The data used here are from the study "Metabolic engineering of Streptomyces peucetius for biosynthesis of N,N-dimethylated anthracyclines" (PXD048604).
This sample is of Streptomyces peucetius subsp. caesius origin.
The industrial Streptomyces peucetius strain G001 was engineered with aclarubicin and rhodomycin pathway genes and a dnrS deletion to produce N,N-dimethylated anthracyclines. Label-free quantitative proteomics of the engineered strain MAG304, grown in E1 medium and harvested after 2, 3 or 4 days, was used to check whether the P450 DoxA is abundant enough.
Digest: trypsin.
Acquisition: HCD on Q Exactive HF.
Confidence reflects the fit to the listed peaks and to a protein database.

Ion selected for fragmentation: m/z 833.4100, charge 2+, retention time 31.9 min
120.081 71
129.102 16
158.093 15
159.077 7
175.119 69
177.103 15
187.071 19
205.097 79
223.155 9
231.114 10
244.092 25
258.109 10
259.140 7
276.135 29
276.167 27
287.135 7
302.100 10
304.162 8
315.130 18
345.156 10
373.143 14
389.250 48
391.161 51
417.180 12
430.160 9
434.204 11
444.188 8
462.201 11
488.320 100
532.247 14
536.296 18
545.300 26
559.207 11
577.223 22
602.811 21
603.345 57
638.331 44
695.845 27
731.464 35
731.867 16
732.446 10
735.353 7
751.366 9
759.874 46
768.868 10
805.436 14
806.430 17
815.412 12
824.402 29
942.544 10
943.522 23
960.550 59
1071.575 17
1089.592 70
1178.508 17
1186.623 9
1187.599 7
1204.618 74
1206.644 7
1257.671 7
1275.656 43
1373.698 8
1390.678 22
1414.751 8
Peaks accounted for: 120.081 -> imm F, 158.093 -> y1-NH3, 159.077 -> int AD-CO, 175.119 -> y1, 177.103 -> a2, 187.071 -> int AD, 205.097 -> b2, 244.092 -> int GAD, 258.109 -> int EQ, 259.140 -> y2-NH3, 276.135 -> b3, 276.167 -> y2, 302.100 -> int DAD, 315.130 -> int GADA, 389.250 -> y3, 391.161 -> b4, 434.204 -> a5, 444.188 -> b5-H2O, 462.201 -> b5, 488.320 -> y4, 536.296 -> y9-H2O++, 545.300 -> y9++, 577.223 -> b6, 602.811 -> y10++, 603.345 -> y5, 638.331 -> y11++, 695.845 -> y12++, 751.366 -> y14-NH3++, 759.874 -> y14++, 824.402 -> parent-H2O++, 942.544 -> y8-H2O, 943.522 -> y8-NH3, 960.550 -> y8, 1071.575 -> y9-H2O, 1089.592 -> y9, 1178.508 -> b11, 1187.599 -> y10-NH3, 1204.618 -> y10, 1275.656 -> y11, 1390.678 -> y12
What it could be:
- FGADADEQTKDVLTR (99%)
Molecular formula: C70H112N20O27; Theoretical neutral mass: 1664.8006 Da; Mass error: +2.9 ppm; Intensity explained: 82%; Bond coverage: 12 of 14; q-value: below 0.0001; Observed mass: 1664.805 Da; Order not fixed by the main ion series: Q8-K10